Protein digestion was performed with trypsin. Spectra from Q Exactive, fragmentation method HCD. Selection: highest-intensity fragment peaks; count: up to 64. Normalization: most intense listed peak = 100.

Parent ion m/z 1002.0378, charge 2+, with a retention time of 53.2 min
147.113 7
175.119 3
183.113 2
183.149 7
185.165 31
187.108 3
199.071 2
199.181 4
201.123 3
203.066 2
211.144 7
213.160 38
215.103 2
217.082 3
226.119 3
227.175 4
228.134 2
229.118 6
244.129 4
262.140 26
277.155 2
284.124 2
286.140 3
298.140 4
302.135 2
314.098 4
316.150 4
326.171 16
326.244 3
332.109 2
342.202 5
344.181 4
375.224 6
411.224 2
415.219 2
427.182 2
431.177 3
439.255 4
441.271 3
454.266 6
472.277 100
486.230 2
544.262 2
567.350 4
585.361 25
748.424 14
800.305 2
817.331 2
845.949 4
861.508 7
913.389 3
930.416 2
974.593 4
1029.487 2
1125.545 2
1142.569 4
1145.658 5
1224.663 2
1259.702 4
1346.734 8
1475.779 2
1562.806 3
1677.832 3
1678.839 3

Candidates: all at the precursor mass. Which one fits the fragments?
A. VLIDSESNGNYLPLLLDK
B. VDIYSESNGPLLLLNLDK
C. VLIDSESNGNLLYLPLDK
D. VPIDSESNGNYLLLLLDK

C.

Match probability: 99%
Annotation: y1 147.113, LP-28 internal 183.149, a2 185.165, SE-18 internal 199.071, LI-28 internal 199.181, ID-28 internal 201.123, DS internal 203.066, LP internal 211.144, b2 213.160, SE internal 217.082, LI internal 227.175, NL internal 228.134, ID internal 229.118, y2-18 244.129, y2 262.140, LY internal 277.155, IDS-18 internal 298.140, DSE-18 internal 314.098, IDS internal 316.150, PLD internal 326.171, b3 326.244, DSE internal 332.109, LID internal 342.202, y3 375.224, LPLD internal 439.255, b4 441.271, y4-18 454.266, y4 472.277, y5-18 567.350, y5 585.361, y6 748.424, y7 861.508, y8 974.593, b10 1029.487, b11-17 1125.545, b11 1142.569, y10 1145.658, y11 1259.702, y12 1346.734, y13 1475.779, y14 1562.806, y15 1677.832, y15 iso1 1678.839